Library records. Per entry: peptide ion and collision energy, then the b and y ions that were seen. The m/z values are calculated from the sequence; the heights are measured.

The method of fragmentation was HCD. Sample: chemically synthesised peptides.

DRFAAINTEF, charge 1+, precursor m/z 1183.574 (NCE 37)
m/z:166.086; intensity:9; label:y1
m/z:272.135; intensity:68; label:b2
m/z:295.129; intensity:9; label:y2
m/z:419.204; intensity:16; label:b3
m/z:490.241; intensity:20; label:b4
m/z:561.278; intensity:30; label:b5
m/z:674.362; intensity:11; label:b6
m/z:788.405; intensity:20; label:b7
m/z:889.453; intensity:9; label:b8
m/z:1018.495; intensity:27; label:b9
m/z:1068.547; intensity:100; label:y9

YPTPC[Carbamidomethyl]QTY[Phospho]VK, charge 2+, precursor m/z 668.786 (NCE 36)
m/z:147.113; intensity:41; label:y1
m/z:246.181; intensity:14; label:y2
m/z:261.123; intensity:51; label:b2
m/z:362.171; intensity:15; label:b3
m/z:488.204; intensity:85; label:y7^2
m/z:489.211; intensity:16; label:y3
m/z:538.728; intensity:5; label:y8^2
m/z:587.254; intensity:6; label:y9^2
m/z:590.259; intensity:30; label:y4
m/z:878.348; intensity:23; label:y6
m/z:975.401; intensity:100; label:y7
m/z:1076.448; intensity:20; label:y8

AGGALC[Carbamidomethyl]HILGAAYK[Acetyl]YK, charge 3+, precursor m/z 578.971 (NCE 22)
m/z:129.066; intensity:29; label:b2
m/z:147.113; intensity:2; label:y1
m/z:186.087; intensity:18; label:b3
m/z:257.124; intensity:24; label:b4
m/z:310.176; intensity:8; label:y2
m/z:322.176; intensity:5; label:y4^2
m/z:357.695; intensity:8; label:y5^2
m/z:370.208; intensity:10; label:b5
m/z:390.695; intensity:16; label:b8^2
m/z:393.213; intensity:6; label:y6^2
m/z:421.724; intensity:9; label:y7^2
m/z:447.237; intensity:38; label:b9^2
m/z:475.747; intensity:14; label:b10^2
m/z:478.266; intensity:7; label:y8^2
m/z:480.282; intensity:11; label:y3
m/z:511.266; intensity:23; label:b11^2
m/z:546.785; intensity:18; label:b12^2
m/z:603.338; intensity:12; label:y10^2
m/z:628.316; intensity:2; label:b13^2
m/z:643.345; intensity:42; label:y4
m/z:667.298; intensity:8; label:b7
m/z:683.353; intensity:55; label:y11^2
m/z:714.382; intensity:36; label:y5
m/z:739.895; intensity:66; label:y12^2
m/z:775.413; intensity:21; label:y13^2
m/z:780.382; intensity:25; label:b8
m/z:785.419; intensity:12; label:y6
m/z:803.924; intensity:83; label:y14^2
m/z:832.435; intensity:77; label:y15^2
m/z:842.441; intensity:100; label:y7
m/z:893.466; intensity:10; label:b9
m/z:950.488; intensity:8; label:b10
m/z:955.525; intensity:20; label:y8
m/z:1021.525; intensity:6; label:b11
m/z:1068.609; intensity:4; label:y9
m/z:1092.562; intensity:2; label:b12

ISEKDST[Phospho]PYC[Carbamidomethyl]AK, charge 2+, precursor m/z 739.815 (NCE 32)
m/z:147.113; intensity:19; label:y1
m/z:201.123; intensity:11; label:b2
m/z:218.150; intensity:13; label:y2
m/z:378.181; intensity:26; label:y3
m/z:458.261; intensity:6; label:b4
m/z:573.288; intensity:24; label:b5
m/z:575.236; intensity:18; label:y9^2
m/z:638.297; intensity:100; label:y5
m/z:639.757; intensity:7; label:y10^2
m/z:660.320; intensity:5; label:b6
m/z:683.273; intensity:23; label:y11^2
m/z:906.343; intensity:12; label:y7
m/z:1021.370; intensity:24; label:y8
m/z:1149.465; intensity:9; label:y9

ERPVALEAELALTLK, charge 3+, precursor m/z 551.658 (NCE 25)
m/z:147.113; intensity:11; label:y1
m/z:260.197; intensity:11; label:y2
m/z:273.186; intensity:2; label:y5^2
m/z:277.158; intensity:5; label:b5^2
m/z:286.151; intensity:6; label:b2
m/z:329.729; intensity:9; label:y6^2
m/z:333.700; intensity:21; label:b6^2
m/z:361.245; intensity:35; label:y3
m/z:394.250; intensity:4; label:y7^2
m/z:398.222; intensity:61; label:b7^2
m/z:429.768; intensity:13; label:y8^2
m/z:433.740; intensity:41; label:b8^2
m/z:474.329; intensity:42; label:y4
m/z:482.272; intensity:11; label:b4
m/z:494.290; intensity:3; label:y9^2
m/z:498.261; intensity:35; label:b9^2
m/z:545.366; intensity:89; label:y5
m/z:550.832; intensity:4; label:y10^2
m/z:553.309; intensity:100; label:b5
m/z:554.803; intensity:19; label:b10^2
m/z:590.322; intensity:12; label:b11^2
m/z:646.864; intensity:2; label:b12^2
m/z:658.450; intensity:94; label:y6
m/z:666.393; intensity:88; label:b6
m/z:697.388; intensity:2; label:b13^2
m/z:787.492; intensity:72; label:y7
m/z:795.436; intensity:86; label:b7
m/z:858.529; intensity:81; label:y8
m/z:866.473; intensity:29; label:b8
m/z:987.572; intensity:27; label:y9
m/z:995.516; intensity:43; label:b9
m/z:1108.600; intensity:2; label:b10
m/z:1179.637; intensity:2; label:b11

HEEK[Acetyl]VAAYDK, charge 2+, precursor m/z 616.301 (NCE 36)
m/z:147.113; intensity:68; label:y1
m/z:262.140; intensity:100; label:y2
m/z:267.109; intensity:91; label:b2
m/z:333.166; intensity:16; label:b5^2
m/z:368.685; intensity:14; label:b6^2
m/z:396.151; intensity:20; label:b3
m/z:404.203; intensity:2; label:b7^2
m/z:425.203; intensity:52; label:y3
m/z:496.240; intensity:37; label:y4
m/z:566.257; intensity:76; label:b4
m/z:567.277; intensity:50; label:y5
m/z:665.325; intensity:67; label:b5
m/z:666.346; intensity:28; label:y6
m/z:736.362; intensity:58; label:b6
m/z:807.400; intensity:46; label:b7
m/z:836.451; intensity:10; label:y7
m/z:965.494; intensity:21; label:y8
m/z:970.463; intensity:7; label:b8
m/z:1085.490; intensity:7; label:b9
m/z:1094.536; intensity:20; label:y9

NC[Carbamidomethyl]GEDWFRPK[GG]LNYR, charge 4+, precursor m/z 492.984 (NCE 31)
m/z:175.119; intensity:8; label:y1
m/z:275.081; intensity:18; label:b2
m/z:332.102; intensity:2; label:b3
m/z:338.182; intensity:17; label:y2
m/z:354.205; intensity:1; label:y7^3
m/z:403.228; intensity:4; label:y8^3
m/z:452.225; intensity:29; label:y3
m/z:452.754; intensity:20; label:y6^2
m/z:461.145; intensity:2; label:b4
m/z:503.597; intensity:1; label:y10^3
m/z:530.804; intensity:31; label:y7^2
m/z:565.309; intensity:12; label:y4
m/z:576.172; intensity:6; label:b5
m/z:604.338; intensity:100; label:y8^2
m/z:618.962; intensity:3; label:y13^3
m/z:697.378; intensity:30; label:y9^2
m/z:754.891; intensity:36; label:y10^2
m/z:807.447; intensity:1; label:y5
m/z:819.413; intensity:5; label:y11^2
m/z:847.924; intensity:5; label:y12^2
m/z:904.500; intensity:8; label:y6

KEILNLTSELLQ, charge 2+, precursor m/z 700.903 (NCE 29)
m/z:147.076; intensity:100; label:y1
m/z:258.145; intensity:2; label:b2
m/z:260.160; intensity:48; label:y2
m/z:356.224; intensity:2; label:b6^2
m/z:371.229; intensity:5; label:b3
m/z:373.245; intensity:4; label:y3
m/z:406.747; intensity:3; label:b7^2
m/z:484.313; intensity:7; label:b4
m/z:502.287; intensity:1; label:y4
m/z:514.785; intensity:8; label:b9^2
m/z:571.327; intensity:7; label:b10^2
m/z:589.319; intensity:1; label:y5
m/z:598.356; intensity:3; label:b5
m/z:627.869; intensity:1; label:b11^2
m/z:690.367; intensity:3; label:y6
m/z:711.440; intensity:11; label:b6
m/z:803.451; intensity:1; label:y7
m/z:812.488; intensity:7; label:b7
m/z:899.520; intensity:4; label:b8
m/z:1028.562; intensity:31; label:b9
m/z:1141.646; intensity:47; label:b10
m/z:1254.730; intensity:30; label:b11

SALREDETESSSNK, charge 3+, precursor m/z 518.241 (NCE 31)
m/z:131.081; intensity:55; label:y2^2
m/z:147.113; intensity:27; label:y1
m/z:159.076; intensity:33; label:b2
m/z:261.156; intensity:10; label:y2
m/z:261.630; intensity:4; label:y5^2
m/z:272.160; intensity:4; label:b3
m/z:336.669; intensity:3; label:b6^2
m/z:348.188; intensity:16; label:y3
m/z:376.675; intensity:5; label:y7^2
m/z:401.190; intensity:9; label:b7^2
m/z:428.262; intensity:9; label:b4
m/z:435.220; intensity:28; label:y4
m/z:451.714; intensity:6; label:b8^2
m/z:516.236; intensity:2; label:b9^2
m/z:522.252; intensity:100; label:y5
m/z:557.304; intensity:5; label:b5
m/z:641.281; intensity:9; label:y11^2
m/z:646.784; intensity:2; label:b12^2
m/z:651.294; intensity:42; label:y6
m/z:672.331; intensity:31; label:b6
m/z:697.823; intensity:55; label:y12^2
m/z:733.342; intensity:11; label:y13^2
m/z:752.342; intensity:19; label:y7
m/z:801.374; intensity:48; label:b7
m/z:881.385; intensity:2; label:y8
m/z:902.421; intensity:20; label:b8
m/z:1031.464; intensity:6; label:b9

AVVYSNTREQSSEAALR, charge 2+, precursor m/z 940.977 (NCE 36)
m/z:171.113; intensity:72; label:b2
m/z:175.119; intensity:100; label:y1
m/z:270.181; intensity:70; label:b3
m/z:288.203; intensity:3; label:y2
m/z:359.240; intensity:12; label:y3
m/z:430.277; intensity:71; label:y4
m/z:433.245; intensity:8; label:b4
m/z:520.277; intensity:5; label:b5
m/z:559.320; intensity:5; label:y5
m/z:573.797; intensity:3; label:y10^2
m/z:624.321; intensity:11; label:y11^2
m/z:646.352; intensity:13; label:y6
m/z:681.342; intensity:6; label:y12^2
m/z:724.858; intensity:9; label:y13^2
m/z:733.384; intensity:26; label:y7
m/z:761.860; intensity:3; label:b14^2
m/z:806.390; intensity:11; label:y14^2
m/z:855.924; intensity:11; label:y15^2
m/z:861.442; intensity:38; label:y8
m/z:891.468; intensity:12; label:b8
m/z:990.485; intensity:47; label:y9
m/z:1020.511; intensity:11; label:b9
m/z:1148.569; intensity:5; label:b10
m/z:1235.601; intensity:4; label:b11
m/z:1322.634; intensity:3; label:b12
m/z:1451.676; intensity:24; label:b13
m/z:1593.750; intensity:5; label:b15

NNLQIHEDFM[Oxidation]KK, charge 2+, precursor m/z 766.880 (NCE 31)
m/z:147.113; intensity:18; label:y1
m/z:229.093; intensity:100; label:b2
m/z:275.208; intensity:19; label:y2
m/z:342.177; intensity:65; label:b3
m/z:470.236; intensity:41; label:b4
m/z:569.312; intensity:17; label:y4
m/z:583.320; intensity:6; label:b5
m/z:596.295; intensity:8; label:y9^2
m/z:652.837; intensity:30; label:y10^2
m/z:684.339; intensity:8; label:y5
m/z:709.858; intensity:15; label:y11^2
m/z:720.379; intensity:8; label:b6
m/z:813.381; intensity:30; label:y6
m/z:849.421; intensity:7; label:b7
m/z:950.440; intensity:69; label:y7
m/z:964.448; intensity:40; label:b8
m/z:1063.524; intensity:39; label:y8
m/z:1111.517; intensity:8; label:b9
m/z:1191.583; intensity:23; label:y9

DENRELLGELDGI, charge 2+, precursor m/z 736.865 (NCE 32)
m/z:132.102; intensity:23; label:y1
m/z:189.123; intensity:45; label:y2
m/z:245.077; intensity:4; label:b2
m/z:304.150; intensity:24; label:y3
m/z:359.120; intensity:3; label:b3
m/z:379.177; intensity:3; label:b6^2
m/z:417.234; intensity:14; label:y4
m/z:435.719; intensity:4; label:b7^2
m/z:464.230; intensity:6; label:b8^2
m/z:515.221; intensity:9; label:b4
m/z:528.751; intensity:9; label:b9^2
m/z:585.293; intensity:12; label:b10^2
m/z:603.298; intensity:6; label:y6
m/z:644.263; intensity:17; label:b5
m/z:716.383; intensity:4; label:y7
m/z:757.348; intensity:51; label:b6
m/z:870.432; intensity:98; label:b7
m/z:927.453; intensity:35; label:b8
m/z:1056.496; intensity:100; label:b9
m/z:1169.580; intensity:28; label:b10
m/z:1284.607; intensity:21; label:b11
m/z:1341.628; intensity:11; label:b12

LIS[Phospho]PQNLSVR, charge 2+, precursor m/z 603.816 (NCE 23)
m/z:175.119; intensity:12; label:y1
m/z:227.175; intensity:48; label:b2
m/z:274.187; intensity:6; label:y2
m/z:361.219; intensity:28; label:y3
m/z:394.174; intensity:72; label:b3
m/z:407.233; intensity:18; label:y7^2
m/z:474.303; intensity:14; label:y4
m/z:490.732; intensity:37; label:y8^2
m/z:491.227; intensity:11; label:b4
m/z:547.274; intensity:33; label:y9^2
m/z:588.346; intensity:19; label:y5
m/z:619.285; intensity:5; label:b5
m/z:716.405; intensity:6; label:y6
m/z:733.328; intensity:6; label:b6
m/z:813.458; intensity:100; label:y7
m/z:846.412; intensity:6; label:b7
m/z:980.456; intensity:94; label:y8

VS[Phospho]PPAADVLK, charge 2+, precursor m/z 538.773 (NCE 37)
m/z:147.113; intensity:17; label:y1
m/z:260.197; intensity:8; label:y2
m/z:267.074; intensity:5; label:b2
m/z:357.213; intensity:7; label:y7^2
m/z:359.265; intensity:10; label:y3
m/z:405.740; intensity:11; label:y8^2
m/z:474.292; intensity:5; label:y4
m/z:545.329; intensity:8; label:y5
m/z:616.366; intensity:11; label:y6
m/z:713.419; intensity:100; label:y7
m/z:810.472; intensity:12; label:y8